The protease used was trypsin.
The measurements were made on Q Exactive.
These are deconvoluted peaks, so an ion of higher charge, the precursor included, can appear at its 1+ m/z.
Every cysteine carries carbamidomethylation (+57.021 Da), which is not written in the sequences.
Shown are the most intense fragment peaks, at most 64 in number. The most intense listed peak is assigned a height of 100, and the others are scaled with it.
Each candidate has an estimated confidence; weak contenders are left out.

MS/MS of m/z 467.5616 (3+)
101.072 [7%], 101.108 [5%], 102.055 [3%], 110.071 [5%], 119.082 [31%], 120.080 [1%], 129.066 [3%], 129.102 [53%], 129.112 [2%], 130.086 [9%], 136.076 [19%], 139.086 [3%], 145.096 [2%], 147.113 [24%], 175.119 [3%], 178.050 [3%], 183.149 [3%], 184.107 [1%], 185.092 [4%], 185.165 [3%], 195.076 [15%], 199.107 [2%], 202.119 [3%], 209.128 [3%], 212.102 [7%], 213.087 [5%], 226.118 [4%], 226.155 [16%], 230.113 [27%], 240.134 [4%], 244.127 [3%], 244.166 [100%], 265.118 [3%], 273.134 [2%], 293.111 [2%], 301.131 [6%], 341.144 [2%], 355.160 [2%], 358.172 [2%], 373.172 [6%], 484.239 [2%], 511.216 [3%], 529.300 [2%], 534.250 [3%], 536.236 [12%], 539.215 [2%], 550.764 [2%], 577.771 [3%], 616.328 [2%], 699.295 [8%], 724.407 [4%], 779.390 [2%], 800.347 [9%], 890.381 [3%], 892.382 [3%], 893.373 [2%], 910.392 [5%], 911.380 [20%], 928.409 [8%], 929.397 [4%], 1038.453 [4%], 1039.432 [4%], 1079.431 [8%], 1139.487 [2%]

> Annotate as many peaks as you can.
imm Q at 101.072; imm K at 101.108; imm E at 102.055; y1-18 at 129.102; y1-17 at 130.086; imm Y at 136.076; y1 at 147.113; a2 at 202.119; b2-18 at 212.102; b2-17 at 213.087; y2-18 at 226.155; b2 at 230.113; int(KD) at 244.127; y2 at 244.166; int(TY) at 265.118; int(YE) at 293.111; b3-17 at 341.144; int(EKD-18) at 355.160; b3 at 358.172; int(EKD) at 373.172; int(YEKD) at 536.236; y9-17^2 at 577.771; y5 at 616.328; y6 at 779.390

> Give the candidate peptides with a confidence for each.
TQQTYYEKDPK - confident, 99%

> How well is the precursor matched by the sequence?
m/z (calc) = 467.5613; error = +0.7 ppm.

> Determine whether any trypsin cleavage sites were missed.
Uncut after K8; total 1.

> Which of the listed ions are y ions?
y1, y2, y5 and y6.